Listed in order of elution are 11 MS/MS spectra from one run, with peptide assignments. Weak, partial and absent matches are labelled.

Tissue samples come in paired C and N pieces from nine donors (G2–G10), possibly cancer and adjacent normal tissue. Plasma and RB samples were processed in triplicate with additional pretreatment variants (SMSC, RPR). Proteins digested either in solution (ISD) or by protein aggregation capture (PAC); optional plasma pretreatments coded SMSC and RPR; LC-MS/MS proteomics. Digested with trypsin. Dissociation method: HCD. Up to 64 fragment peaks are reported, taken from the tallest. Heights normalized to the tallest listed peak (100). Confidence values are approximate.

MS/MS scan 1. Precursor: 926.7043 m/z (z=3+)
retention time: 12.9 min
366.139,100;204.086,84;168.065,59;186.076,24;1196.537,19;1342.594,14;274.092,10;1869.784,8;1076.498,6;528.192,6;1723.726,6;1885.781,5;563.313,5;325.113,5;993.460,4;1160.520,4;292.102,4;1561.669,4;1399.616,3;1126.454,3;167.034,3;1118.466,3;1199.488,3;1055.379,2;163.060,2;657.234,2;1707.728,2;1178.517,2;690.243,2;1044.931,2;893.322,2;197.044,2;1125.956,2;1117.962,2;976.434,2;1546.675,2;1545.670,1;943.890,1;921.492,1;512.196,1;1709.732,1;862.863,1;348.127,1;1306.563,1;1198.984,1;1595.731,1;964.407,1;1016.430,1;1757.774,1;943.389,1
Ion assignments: nothing assigned
First choice: not identified

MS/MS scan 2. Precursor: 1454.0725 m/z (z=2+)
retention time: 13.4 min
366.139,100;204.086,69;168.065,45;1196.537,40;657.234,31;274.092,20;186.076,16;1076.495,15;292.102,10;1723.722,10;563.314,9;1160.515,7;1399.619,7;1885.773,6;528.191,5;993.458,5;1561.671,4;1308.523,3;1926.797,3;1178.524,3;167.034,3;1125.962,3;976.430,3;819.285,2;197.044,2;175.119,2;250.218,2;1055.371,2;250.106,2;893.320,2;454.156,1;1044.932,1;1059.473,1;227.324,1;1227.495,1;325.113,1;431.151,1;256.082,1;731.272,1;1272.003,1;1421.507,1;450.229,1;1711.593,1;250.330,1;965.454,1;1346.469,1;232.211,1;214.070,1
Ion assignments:
| m/z | ion |
|---|---|
| 175.119 | y1 +R |
| 450.229 | y4 +SST |
| 563.314 | y5 +I |
| 431.151 | b4 |
| 168.065 | ox HexNAc-2H2O |
| 186.076 | ox HexNAc-H2O |
| 204.086 | ox HexNAc |
| 274.092 | ox NeuAc-H2O |
| 292.102 | ox NeuAc |
| 366.139 | ox HexHexNAc |
| 528.191 | ox Hex2HexNAc |
| 657.234 | ox HexHexNAcNeuAc |
| 993.458 | Y0 |
| 1196.537 | Y1 |
| 1399.619 | Y2 |
| 1561.671 | Y3 |
| 1723.722 | Y4 |
| 1885.773 | Y5 |
First choice: N[Glycan:HexNAc4Hex5NeuAc1]NSDISSTR
ID confidence: 90%
Calculated monoisotopic mass: 2906.1293 Da

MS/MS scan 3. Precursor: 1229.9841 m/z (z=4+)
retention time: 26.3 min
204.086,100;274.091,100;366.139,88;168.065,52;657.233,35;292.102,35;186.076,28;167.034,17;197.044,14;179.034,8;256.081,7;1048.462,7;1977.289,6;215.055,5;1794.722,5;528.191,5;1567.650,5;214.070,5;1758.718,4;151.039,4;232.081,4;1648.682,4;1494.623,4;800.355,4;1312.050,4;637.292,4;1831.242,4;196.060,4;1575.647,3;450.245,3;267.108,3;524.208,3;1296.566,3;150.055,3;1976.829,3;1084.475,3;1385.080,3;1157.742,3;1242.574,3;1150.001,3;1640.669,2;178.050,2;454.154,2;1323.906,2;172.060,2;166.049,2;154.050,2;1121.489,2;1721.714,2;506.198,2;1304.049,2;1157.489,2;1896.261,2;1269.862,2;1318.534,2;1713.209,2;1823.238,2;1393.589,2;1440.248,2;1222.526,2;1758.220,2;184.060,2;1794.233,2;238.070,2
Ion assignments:
| m/z | ion |
|---|---|
| 450.245 | y3 +FQR |
| 267.108 | b2 +EH |
| 524.208 | b5 +EGA |
| 637.292 | b6 +I |
| 800.355 | b7 +Y |
| 506.198 | b5-H2O |
| 168.065 | ox HexNAc-2H2O |
| 186.076 | ox HexNAc-H2O |
| 204.086 | ox HexNAc |
| 274.091 | ox NeuAc-H2O |
| 292.102 | ox NeuAc |
| 366.139 | ox HexHexNAc |
| 528.191 | ox Hex2HexNAc |
| 657.233 | ox HexHexNAcNeuAc |
| 1048.462 | Y1++ |
| 1121.489 | Y1+Fuc++ |
| 1150.001 | Y2++ |
| 1312.050 | Y4++ |
First choice: EHEGAIYPDNTTDFQR, glycosylated (about 3024 Da of glycan, composition uncertain)
ID confidence: 90%

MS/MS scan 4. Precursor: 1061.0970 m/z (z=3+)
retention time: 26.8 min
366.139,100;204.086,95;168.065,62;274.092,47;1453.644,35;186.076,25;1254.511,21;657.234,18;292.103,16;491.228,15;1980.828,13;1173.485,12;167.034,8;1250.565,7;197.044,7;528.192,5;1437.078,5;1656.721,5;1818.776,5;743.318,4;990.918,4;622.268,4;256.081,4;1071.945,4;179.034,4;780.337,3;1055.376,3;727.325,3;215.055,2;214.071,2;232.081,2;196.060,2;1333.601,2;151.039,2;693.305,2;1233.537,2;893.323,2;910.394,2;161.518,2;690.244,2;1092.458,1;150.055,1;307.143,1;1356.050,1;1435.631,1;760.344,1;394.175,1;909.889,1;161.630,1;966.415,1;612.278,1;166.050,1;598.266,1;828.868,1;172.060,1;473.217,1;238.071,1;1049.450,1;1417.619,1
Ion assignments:
| m/z | ion |
|---|---|
| 307.143 | y2 +C[Carbamidomethyl]K |
| 394.175 | y3 +S |
| 491.228 | y4 +P |
| 622.268 | y5 +M |
| 693.305 | y6 +A |
| 780.337 | y7 +S |
| 966.415 | y8 +W |
| 760.344 | b7 |
| 473.217 | y4-H2O |
| 612.278 | b6-NH3 |
| 743.318 | b7-NH3 |
| 168.065 | ox HexNAc-2H2O |
| 186.076 | ox HexNAc-H2O |
| 204.086 | ox HexNAc |
| 366.139 | ox HexHexNAc |
| 528.192 | ox Hex2HexNAc |
| 727.325 | Y1++ |
| 828.868 | Y2++ |
| 909.889 | Y3++ |
| 990.918 | Y4++ |
| 1071.945 | Y5++ |
| 1250.565 | Y0 |
| 1453.644 | Y1 |
| 1656.721 | Y2 |
| 1818.776 | Y3 |
| 1980.828 | Y4 |
| 910.394 | Y3++ isotope |
First choice: LGNWSAMPSC[Carbamidomethyl]K with an N-glycan of about 1931 Da, composition not settled
ID confidence: 90%

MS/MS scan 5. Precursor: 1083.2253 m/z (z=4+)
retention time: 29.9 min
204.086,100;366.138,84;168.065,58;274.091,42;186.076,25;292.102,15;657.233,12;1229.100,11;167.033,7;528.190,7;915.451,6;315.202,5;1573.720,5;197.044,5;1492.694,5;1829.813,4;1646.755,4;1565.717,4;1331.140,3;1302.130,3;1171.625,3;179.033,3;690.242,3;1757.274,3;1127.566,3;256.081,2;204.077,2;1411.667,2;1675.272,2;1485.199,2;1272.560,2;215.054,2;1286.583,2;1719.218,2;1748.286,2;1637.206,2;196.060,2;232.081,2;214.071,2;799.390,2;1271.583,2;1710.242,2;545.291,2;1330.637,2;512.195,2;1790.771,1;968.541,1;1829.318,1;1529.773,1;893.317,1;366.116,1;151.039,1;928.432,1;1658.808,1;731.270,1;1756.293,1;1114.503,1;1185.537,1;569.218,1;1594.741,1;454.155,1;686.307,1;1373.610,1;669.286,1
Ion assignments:
| m/z | ion |
|---|---|
| 315.202 | y3 +PAK |
| 545.291 | y5 +TE |
| 968.541 | y9 |
| 686.307 | b7 |
| 799.390 | b8 +I |
| 928.432 | b9 +E |
| 1114.503 | b11 +GE |
| 1185.537 | b12 +A |
| 1286.583 | b13 +T |
| 669.286 | b7-NH3 |
| 168.065 | ox HexNAc-2H2O |
| 186.076 | ox HexNAc-H2O |
| 204.086 | ox HexNAc |
| 274.091 | ox NeuAc-H2O |
| 292.102 | ox NeuAc |
| 366.138 | ox HexHexNAc |
| 528.190 | ox Hex2HexNAc |
| 657.233 | ox HexHexNAcNeuAc |
| 1127.566 | Y0++ |
| 1229.100 | Y1++ |
| 1330.637 | Y2++ |
| 1411.667 | Y3++ |
| 1492.694 | Y4++ |
| 1573.720 | Y5++ |
| 1331.140 | Y2++ isotope |
First choice: ADGTVNQIEGEATPVNLTEPAK plus an N-glycan near 2076 Da; its composition is open
ID confidence: 90%

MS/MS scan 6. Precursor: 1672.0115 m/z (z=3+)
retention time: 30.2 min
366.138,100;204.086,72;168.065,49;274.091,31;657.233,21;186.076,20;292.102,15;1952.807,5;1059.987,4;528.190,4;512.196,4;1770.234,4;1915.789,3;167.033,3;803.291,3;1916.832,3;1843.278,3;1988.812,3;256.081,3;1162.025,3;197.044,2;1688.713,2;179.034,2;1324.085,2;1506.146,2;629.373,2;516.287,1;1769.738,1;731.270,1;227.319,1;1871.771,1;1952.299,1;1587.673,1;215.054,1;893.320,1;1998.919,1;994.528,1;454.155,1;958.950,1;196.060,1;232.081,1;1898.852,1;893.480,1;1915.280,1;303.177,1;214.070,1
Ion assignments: nothing assigned
First choice: not identified

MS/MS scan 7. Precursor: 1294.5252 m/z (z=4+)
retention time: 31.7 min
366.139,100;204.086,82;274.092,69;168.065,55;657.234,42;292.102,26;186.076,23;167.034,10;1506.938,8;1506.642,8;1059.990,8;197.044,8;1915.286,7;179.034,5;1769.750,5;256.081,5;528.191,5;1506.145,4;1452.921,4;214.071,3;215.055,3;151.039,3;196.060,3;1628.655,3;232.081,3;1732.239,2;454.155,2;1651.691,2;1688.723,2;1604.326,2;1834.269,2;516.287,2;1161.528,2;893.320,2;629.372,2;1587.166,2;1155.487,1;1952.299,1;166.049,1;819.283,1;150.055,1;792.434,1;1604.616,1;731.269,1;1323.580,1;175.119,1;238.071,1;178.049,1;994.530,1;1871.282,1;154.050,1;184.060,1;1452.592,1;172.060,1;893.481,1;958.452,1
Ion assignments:
| m/z | ion |
|---|---|
| 175.119 | y1 +R |
| 516.287 | y4 +NVQ |
| 629.372 | y5 +L |
| 792.434 | y6 +Y |
| 893.481 | y7 +T |
| 994.530 | y8 +T |
| 168.065 | ox HexNAc-2H2O |
| 186.076 | ox HexNAc-H2O |
| 204.086 | ox HexNAc |
| 274.092 | ox NeuAc-H2O |
| 292.102 | ox NeuAc |
| 366.139 | ox HexHexNAc |
| 528.191 | ox Hex2HexNAc |
| 657.234 | ox HexHexNAcNeuAc |
| 958.452 | Y0++ |
| 1059.990 | Y1++ |
| 1161.528 | Y2++ |
| 1323.580 | Y4++ |
First choice: QDQC[Carbamidomethyl]IYNTTYLNVQR with an N-glycan of about 3259 Da, composition not settled
ID confidence: 90%

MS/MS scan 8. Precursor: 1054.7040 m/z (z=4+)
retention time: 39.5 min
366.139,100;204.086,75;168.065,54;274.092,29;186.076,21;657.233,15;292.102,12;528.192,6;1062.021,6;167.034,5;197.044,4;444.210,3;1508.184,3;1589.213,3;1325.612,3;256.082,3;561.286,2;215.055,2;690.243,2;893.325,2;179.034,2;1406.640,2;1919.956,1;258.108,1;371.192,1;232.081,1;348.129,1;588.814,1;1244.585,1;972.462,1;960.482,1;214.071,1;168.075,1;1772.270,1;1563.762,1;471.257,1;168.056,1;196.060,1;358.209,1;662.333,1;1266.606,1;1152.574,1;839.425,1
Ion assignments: nothing assigned
First choice: unidentified

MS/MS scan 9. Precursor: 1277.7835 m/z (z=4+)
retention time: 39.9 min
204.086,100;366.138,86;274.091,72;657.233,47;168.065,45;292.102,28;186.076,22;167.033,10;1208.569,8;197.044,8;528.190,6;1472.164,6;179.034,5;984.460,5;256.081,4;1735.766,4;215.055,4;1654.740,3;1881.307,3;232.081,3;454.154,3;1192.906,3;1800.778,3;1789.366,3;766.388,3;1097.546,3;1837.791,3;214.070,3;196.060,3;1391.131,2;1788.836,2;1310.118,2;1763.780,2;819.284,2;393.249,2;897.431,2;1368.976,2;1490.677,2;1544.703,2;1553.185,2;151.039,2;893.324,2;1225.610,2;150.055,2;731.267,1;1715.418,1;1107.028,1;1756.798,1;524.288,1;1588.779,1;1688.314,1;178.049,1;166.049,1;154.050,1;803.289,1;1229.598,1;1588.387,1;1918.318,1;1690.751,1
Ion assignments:
| m/z | ion |
|---|---|
| 393.249 | y3 +FVK |
| 524.288 | y4 +M |
| 766.388 | y7 +GNA |
| 897.431 | y8 +M |
| 984.460 | y9 +S |
| 1097.546 | y10 +L |
| 1225.610 | y11 +Q |
| 1229.598 | b11 |
| 1208.569 | y11-NH3 |
| 168.065 | ox HexNAc-2H2O |
| 186.076 | ox HexNAc-H2O |
| 204.086 | ox HexNAc |
| 274.091 | ox NeuAc-H2O |
| 292.102 | ox NeuAc |
| 366.138 | ox HexHexNAc |
| 528.190 | ox Hex2HexNAc |
| 657.233 | ox HexHexNAcNeuAc |
| 1107.028 | Y0++ |
| 1310.118 | Y2++ |
| 1391.131 | Y3++ |
| 1472.164 | Y4++ |
| 1553.185 | Y5++ |
First choice: TLNQSSDELQLSMGNAMFVK plus an N-glycan near 2895 Da; its composition is open
ID confidence: 90%

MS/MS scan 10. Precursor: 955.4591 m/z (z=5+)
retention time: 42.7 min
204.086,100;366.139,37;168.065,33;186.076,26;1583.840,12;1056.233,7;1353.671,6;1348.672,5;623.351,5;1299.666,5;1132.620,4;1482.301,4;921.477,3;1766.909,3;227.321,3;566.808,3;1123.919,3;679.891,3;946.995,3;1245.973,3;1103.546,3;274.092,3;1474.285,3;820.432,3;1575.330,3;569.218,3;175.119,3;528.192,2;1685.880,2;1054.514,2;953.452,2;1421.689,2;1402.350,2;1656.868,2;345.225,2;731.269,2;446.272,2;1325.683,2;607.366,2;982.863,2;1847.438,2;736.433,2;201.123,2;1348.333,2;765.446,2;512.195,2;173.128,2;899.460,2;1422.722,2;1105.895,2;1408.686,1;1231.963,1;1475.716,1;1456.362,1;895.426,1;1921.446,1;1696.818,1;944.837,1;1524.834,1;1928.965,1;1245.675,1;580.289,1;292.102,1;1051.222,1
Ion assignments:
| m/z | ion |
|---|---|
| 175.119 | y1 +R |
| 345.225 | y3 +GL |
| 446.272 | y4 +T |
| 820.432 | y7 +C[Carbamidomethyl]TL |
| 921.477 | y8 +T |
| 1348.672 | y12 |
| 201.123 | b2 +LS |
| 607.366 | b5 +LHR |
| 1132.620 | b10 |
| 566.808 | b10++ |
| 623.351 | b11++ +L |
| 679.891 | b12++ +L |
| 736.433 | b13++ +L |
| 1475.716 | y14-NH3 |
| 173.128 | a2 |
| 168.065 | ox HexNAc-2H2O |
| 186.076 | ox HexNAc-H2O |
| 204.086 | ox HexNAc |
| 366.139 | ox HexHexNAc |
| 512.195 | ox HexHexNAcFuc |
| 528.192 | ox Hex2HexNAc |
| 1056.233 | Y1+++ |
| 1123.919 | Y2+++ |
| 1231.963 | Y4+++ |
| 1482.301 | Y0++ |
| 1583.840 | Y1++ |
| 1656.868 | Y1+Fuc++ |
| 1847.438 | Y4++ |
First choice: LSLHRPALEDLLLGSEANLTC[Carbamidomethyl]TLTGLR carrying about 1810 Da of N-glycan of unsettled composition
ID confidence: 90%

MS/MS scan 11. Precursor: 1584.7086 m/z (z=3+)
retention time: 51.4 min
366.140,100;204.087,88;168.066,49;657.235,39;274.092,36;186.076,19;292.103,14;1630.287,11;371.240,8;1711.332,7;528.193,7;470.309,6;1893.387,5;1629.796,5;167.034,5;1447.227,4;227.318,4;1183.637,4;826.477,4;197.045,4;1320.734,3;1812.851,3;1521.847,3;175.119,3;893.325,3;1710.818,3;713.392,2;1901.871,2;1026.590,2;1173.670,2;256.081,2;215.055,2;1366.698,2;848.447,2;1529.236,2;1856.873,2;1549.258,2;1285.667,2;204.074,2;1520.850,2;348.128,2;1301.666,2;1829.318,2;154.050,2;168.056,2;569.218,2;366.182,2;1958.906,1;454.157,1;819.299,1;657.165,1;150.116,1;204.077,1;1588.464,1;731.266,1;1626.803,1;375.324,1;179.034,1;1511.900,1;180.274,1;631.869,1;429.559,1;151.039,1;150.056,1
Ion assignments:
| m/z | ion |
|---|---|
| 175.119 | y1 +R |
| 371.240 | y3 +PV |
| 470.309 | y4 +V |
| 713.392 | y6 +QD |
| 826.477 | y7 +L |
| 1026.590 | y9 +TV |
| 1173.670 | y10 +F |
| 1320.734 | y11 +F |
| 1520.850 | y13 +SL |
| 168.066 | ox HexNAc-2H2O |
| 186.076 | ox HexNAc-H2O |
| 204.087 | ox HexNAc |
| 366.140 | ox HexHexNAc |
| 528.193 | ox Hex2HexNAc |
| 1183.637 | Y1++ |
| 1447.227 | Y4++ |
| 1521.847 | y13 isotope |
First choice: VSNQTLSLFFTVLQDVPVR carrying about 2588 Da of N-glycan of unsettled composition, taking the precursor as the M+1 isotope peak
ID confidence: 90%